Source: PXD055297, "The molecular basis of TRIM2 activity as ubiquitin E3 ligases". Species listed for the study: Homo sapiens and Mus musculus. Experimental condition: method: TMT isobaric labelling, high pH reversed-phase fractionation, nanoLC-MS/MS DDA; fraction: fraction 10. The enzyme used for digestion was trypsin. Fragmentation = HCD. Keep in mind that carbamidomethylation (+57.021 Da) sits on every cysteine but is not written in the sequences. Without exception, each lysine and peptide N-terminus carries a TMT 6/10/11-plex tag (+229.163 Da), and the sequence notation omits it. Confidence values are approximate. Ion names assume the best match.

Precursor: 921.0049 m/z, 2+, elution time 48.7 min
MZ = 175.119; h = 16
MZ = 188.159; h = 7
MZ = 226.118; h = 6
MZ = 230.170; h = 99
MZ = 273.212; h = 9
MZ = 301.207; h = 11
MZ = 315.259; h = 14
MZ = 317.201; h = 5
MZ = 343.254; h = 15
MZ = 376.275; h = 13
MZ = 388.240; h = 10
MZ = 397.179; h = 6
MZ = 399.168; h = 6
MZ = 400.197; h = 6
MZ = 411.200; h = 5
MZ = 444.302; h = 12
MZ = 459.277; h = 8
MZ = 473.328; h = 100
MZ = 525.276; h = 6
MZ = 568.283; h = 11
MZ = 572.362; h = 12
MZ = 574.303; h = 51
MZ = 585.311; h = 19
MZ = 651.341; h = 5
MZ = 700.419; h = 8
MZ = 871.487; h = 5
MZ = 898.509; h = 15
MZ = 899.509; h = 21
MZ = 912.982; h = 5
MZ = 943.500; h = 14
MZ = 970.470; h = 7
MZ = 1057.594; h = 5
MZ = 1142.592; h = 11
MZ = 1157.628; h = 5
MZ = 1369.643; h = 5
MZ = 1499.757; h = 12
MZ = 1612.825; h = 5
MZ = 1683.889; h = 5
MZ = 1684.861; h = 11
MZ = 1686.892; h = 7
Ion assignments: y1+ = 175.119, y6+ = 585.311, y9+ = 898.509, b1+ = 343.254, b2+ = 444.302, b3+ = 572.362, b4+ = 700.419, b7+ = 943.500, b9+ = 1157.628, y4-NH3+ = 400.197, y6-NH3+ = 568.283, a1+ = 315.259, int(PAG) = 226.118, int(PAGGQ) = 411.200, whole tag = 230.170
Top candidate: LTQQAGDLTVPAGGQR [high]
Formula: C75[13C]4H134N23[15N]O26
Theoretical neutral mass: 1840.0006 Da
Bond coverage: 8 of 15
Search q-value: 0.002
Source protein: Arfaptin-1 (Arfip1, G5E8V9)
Organism: Mus musculus
Order not fixed by the main ion series: A5-D7, L8-T9, P11-Q15